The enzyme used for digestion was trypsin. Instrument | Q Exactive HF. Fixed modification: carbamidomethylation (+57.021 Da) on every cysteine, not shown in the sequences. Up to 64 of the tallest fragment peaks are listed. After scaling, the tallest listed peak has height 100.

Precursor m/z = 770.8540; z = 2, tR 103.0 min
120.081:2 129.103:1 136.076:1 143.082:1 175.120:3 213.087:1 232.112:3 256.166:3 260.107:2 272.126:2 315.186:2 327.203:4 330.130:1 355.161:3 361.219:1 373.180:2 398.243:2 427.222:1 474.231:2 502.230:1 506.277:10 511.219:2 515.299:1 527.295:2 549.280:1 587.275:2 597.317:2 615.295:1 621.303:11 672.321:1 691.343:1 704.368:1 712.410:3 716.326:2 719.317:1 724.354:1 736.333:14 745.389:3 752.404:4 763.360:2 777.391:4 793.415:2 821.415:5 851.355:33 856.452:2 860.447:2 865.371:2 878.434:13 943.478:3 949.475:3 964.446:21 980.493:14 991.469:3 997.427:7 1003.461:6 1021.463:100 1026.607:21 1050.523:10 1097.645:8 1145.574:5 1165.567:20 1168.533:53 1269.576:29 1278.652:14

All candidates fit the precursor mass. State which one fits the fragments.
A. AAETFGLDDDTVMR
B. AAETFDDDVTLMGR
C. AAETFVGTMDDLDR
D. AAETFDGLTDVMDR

The peptide is AAETFGLDDDTVMR (A). Counting the matched b and y ions gives 11 for A, 6 for B, 8 for C and 7 for D.

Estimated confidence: 99%
Assigned peaks: 120.081 imm(F), 143.082 b2, 175.120 y1, 272.126 b3, 355.161 b4-H2O, 502.230 b5-H2O, 506.277 y4, 621.303 y5, 736.333 y6, 851.355 y7, 964.446 y8, 1003.461 y9-H2O, 1021.463 y9, 1168.533 y10, 1269.576 y11